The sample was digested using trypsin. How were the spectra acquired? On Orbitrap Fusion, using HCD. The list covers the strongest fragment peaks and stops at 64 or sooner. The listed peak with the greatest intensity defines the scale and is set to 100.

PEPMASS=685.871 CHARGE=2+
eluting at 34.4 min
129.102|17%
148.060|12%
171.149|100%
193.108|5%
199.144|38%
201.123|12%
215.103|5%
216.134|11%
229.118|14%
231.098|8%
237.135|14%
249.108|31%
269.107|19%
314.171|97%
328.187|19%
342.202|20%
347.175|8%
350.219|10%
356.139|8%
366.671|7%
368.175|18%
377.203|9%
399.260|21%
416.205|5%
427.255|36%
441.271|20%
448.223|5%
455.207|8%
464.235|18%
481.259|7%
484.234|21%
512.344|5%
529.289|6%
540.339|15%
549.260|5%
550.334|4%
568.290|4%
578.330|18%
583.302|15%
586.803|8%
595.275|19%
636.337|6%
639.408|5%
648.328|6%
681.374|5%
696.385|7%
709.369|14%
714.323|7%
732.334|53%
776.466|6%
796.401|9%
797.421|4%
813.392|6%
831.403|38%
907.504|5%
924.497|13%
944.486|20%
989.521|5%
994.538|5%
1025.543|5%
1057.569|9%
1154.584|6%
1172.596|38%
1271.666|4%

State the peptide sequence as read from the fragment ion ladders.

The precursor appears at m/z 685.871 with charge 2+; its neutral mass is 1369.727 Da.

y ladder from the C-terminus, baseline water + proton = 19.018:
y1 148.060: +129.042 = E
y2 249.108: +101.048 = T
y3 377.203: +128.095 = K
y4 464.235: +87.032 = S
y5 595.275: +131.040 = M
y6 732.334: +137.059 = H
y7 831.403: +99.069 = V
y8 944.486: +113.083 = L/I
y9 1057.569: +113.083 = L/I
y10 1172.596: +115.027 = D
y11 1271.666: +99.070 = V
Gap between the last y ion and the whole peptide (MH+): 99.07 = V

The b series goes from the N-terminus, and its starting value is a proton (1.007):
b2 199.144: +198.137 = perhaps V + V
b3 314.171: +115.027 = D
b4 427.255: +113.084 = L/I
b5 540.339: +113.084 = L/I
b6 639.408: +99.069 = V
b7 776.466: +137.058 = H
b8 907.504: +131.038 = M
b9 994.538: +87.034 = S
Subtract the last b ion from the whole peptide (MH+, less water): 358.19 = a stretch that the mass alone does not identify

Match = VVDLIVHMSKTE, mass (calc.) = 1369.728 Da. The mass differences alone cannot distinguish L from I.

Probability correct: 99%
Interpreted peaks:
ion	m/z
y1	148.060
y2	249.108
y3	377.203
y4	464.235
y5	595.275
y6	732.334
y6++	366.671
y7	831.403
y7++	416.205
y8	944.486
y9	1057.569
y9++	529.289
y10	1172.596
y10++	586.803
y11	1271.666
y11++	636.337
b2	199.144
b3	314.171
b4	427.255
b5	540.339
b6	639.408
b7	776.466
b8	907.504
b9	994.538
y2-H2O	231.098
y6-H2O	714.323
y7-H2O	813.392
y10-H2O	1154.584
a2	171.149
a4	399.260
a5	512.344
int. DL-CO	201.123
int. VD	215.103
int. SK	216.134
int. DL	229.118
int. VH	237.135
int. HM	269.107
int. VDL	328.187
int. DLI	342.202
int. MSK	347.175
int. IVH	350.219
int. HMS	356.139
int. VHM	368.175
int. VDLI	441.271
int. MSKT	448.223
int. VHMS	455.207
int. IVHM	481.259
int. HMSK	484.234